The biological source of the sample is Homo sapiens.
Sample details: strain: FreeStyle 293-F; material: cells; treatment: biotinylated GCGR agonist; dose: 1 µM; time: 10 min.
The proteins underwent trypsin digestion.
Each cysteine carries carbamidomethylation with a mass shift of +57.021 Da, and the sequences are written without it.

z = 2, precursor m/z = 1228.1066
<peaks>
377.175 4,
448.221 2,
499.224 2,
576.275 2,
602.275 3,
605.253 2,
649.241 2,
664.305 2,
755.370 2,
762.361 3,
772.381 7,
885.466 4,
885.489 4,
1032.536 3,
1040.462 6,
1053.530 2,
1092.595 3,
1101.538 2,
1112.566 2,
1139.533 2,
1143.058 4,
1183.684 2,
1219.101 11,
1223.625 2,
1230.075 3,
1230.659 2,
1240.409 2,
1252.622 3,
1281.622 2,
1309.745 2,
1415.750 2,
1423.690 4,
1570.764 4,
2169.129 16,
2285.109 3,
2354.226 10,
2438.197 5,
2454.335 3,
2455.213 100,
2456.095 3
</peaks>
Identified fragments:
- precursor, 2455.21
- precursor-18^2, 1219.10
- b8, 772.38
- y10, 1040.46
- y15, 1570.76
- y3, 377.18
- y14, 1423.69
- y22^2, 1143.06
- b9, 885.47
- b10, 1032.54
- b6, 602.28
- y22, 2285.11
- y12, 1252.62
- y8, 762.36
- y4, 448.22
- y11, 1139.53
- y6, 576.28
- b14, 1415.75
- b8-17, 755.37
Best hit: VASTENGIIFGNIVYDVSGAASDR (confidence 99%)
Cleavages seen: 12 of 23
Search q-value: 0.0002
Source protein: Coatomer subunit beta (COPB1, P53618)
Protein positions: 791-814
Protein's organism: Homo sapiens
Observed mass: 2454.199 Da
Order taken from the database: V1-A2, S3-N6, G7-I8, G11-N12, Y15-D16, V17-S18, G19-A20, S22-R24